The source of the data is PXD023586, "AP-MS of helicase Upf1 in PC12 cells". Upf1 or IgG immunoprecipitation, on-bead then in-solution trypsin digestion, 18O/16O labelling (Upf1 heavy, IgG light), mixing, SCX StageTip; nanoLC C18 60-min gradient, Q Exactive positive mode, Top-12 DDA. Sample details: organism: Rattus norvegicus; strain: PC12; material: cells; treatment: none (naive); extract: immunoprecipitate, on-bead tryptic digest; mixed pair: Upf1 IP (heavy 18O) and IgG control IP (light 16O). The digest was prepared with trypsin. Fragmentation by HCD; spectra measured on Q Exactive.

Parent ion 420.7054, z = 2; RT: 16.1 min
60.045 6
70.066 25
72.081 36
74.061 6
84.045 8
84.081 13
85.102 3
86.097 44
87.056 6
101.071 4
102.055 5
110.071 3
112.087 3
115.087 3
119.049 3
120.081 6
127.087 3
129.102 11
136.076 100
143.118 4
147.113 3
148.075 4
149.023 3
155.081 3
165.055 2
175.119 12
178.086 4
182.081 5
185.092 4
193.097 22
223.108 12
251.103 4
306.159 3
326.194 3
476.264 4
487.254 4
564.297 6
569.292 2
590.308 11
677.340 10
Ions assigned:
175.119 → y1+
306.159 → y2+
476.264 → y4+
590.308 → y5+
677.340 → y6+
251.103 → b2+
223.108 → a2+
60.045 → immonium S
86.097 → immonium L/I
87.056 → immonium N
112.087 → immonium R-NH3
136.076 → immonium Y
Candidates:
- YSNGIMR (confidence 75%)